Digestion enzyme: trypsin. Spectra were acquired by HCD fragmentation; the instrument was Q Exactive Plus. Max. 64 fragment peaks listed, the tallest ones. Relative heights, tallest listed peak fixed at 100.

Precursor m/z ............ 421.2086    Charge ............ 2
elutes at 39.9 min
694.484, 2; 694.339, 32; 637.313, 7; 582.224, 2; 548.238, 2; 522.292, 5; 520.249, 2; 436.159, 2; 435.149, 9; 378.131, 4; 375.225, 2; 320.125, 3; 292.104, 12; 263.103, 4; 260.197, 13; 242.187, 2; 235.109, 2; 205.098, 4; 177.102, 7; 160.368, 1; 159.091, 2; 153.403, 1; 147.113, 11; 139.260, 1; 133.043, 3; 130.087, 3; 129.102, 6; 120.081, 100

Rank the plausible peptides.
FGDFDIK
How sure: firm

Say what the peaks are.
120.08 Imm-F
129.10 y1-H2O
130.09 y1-NH3
147.11 y1
177.10 a2
205.10 b2
235.11 int(DF-CO)
242.19 y2-H2O
260.20 y2
263.10 int(DF)
320.13 b3
375.23 y3
378.13 int(DFD)
435.15 int(GDFD)
522.29 y4
582.22 b5
637.31 y5
694.34 y6

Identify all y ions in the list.
y1, y2, y3, y4, y5 and y6.

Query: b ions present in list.
b2, b3 and b5.